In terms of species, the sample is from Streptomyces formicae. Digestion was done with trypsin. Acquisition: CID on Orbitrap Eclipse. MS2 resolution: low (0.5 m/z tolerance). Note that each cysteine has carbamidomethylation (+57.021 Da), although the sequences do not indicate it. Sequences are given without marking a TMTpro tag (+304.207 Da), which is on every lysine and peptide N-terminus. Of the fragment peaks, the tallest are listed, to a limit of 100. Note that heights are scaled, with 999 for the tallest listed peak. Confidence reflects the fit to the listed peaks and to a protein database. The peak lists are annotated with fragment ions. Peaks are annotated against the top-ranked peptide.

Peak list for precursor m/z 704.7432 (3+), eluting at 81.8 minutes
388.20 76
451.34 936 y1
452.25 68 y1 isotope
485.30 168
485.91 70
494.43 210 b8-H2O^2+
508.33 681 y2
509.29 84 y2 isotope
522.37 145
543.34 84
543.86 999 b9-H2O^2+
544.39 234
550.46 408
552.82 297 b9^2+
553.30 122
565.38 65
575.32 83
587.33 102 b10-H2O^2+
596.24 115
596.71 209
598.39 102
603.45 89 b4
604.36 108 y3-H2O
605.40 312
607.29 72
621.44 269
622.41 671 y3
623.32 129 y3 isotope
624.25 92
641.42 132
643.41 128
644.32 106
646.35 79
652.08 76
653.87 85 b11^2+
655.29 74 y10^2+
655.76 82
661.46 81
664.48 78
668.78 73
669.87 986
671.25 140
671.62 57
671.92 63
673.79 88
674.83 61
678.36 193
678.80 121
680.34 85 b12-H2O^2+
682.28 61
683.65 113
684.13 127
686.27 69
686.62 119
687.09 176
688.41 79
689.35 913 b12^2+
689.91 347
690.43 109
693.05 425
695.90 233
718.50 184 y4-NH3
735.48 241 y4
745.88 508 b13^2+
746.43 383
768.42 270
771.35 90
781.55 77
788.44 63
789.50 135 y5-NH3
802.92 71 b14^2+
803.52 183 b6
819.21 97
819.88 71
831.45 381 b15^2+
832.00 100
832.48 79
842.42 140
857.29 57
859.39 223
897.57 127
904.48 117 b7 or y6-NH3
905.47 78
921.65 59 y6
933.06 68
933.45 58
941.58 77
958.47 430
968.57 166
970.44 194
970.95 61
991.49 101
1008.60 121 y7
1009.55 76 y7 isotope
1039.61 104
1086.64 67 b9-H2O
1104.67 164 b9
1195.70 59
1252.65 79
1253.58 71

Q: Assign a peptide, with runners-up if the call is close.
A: AAGVSITTVSDALNGK, 99%

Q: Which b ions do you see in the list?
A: b4, b6, b9, b11, b12, b13, b14 and b15.